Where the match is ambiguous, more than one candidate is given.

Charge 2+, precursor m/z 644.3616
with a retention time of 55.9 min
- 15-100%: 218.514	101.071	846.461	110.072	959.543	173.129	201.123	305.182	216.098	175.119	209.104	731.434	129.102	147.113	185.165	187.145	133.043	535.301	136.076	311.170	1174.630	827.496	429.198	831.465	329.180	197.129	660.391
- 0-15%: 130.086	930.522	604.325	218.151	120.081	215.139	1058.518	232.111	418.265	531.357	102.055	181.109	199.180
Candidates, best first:
1. ISQLDAELLSAK (prob. 0.99)
Cleavages seen: 11 of 11
Organism: Drosophila melanogaster
Measured neutral mass: 1286.709 Da
Order not shown by the fragments: none
Interpreted peaks:
| m/z | ion |
|---|---|
| 101.071 | immonium Q |
| 102.055 | immonium E |
| 129.102 | y(1)-H2O |
| 130.086 | y(1)-NH3 |
| 147.113 | y(1) |
| 173.129 | a(2) |
| 201.123 | b(2) |
| 216.098 | internal-SQ |
| 218.151 | y(2) |
| 305.182 | y(3) |
| 311.170 | b(3)-H2O |
| 329.180 | b(3) |
| 418.265 | y(4) |
| 429.198 | internal-LDAE |
| 531.357 | y(5) |
| 535.301 | y(10)-H2O²⁺ |
| 660.391 | y(6) |
| 731.434 | y(7) |
| 846.461 | y(8) |
| 959.543 | y(9) |
| 1174.630 | y(11) |

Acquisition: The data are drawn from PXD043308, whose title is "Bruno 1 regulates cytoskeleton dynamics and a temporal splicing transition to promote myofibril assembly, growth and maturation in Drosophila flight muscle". Sample: Drosophila melanogaster. Sample details: material: flight muscle. Protease used: trypsin. Measured on Q Exactive HF (HCD).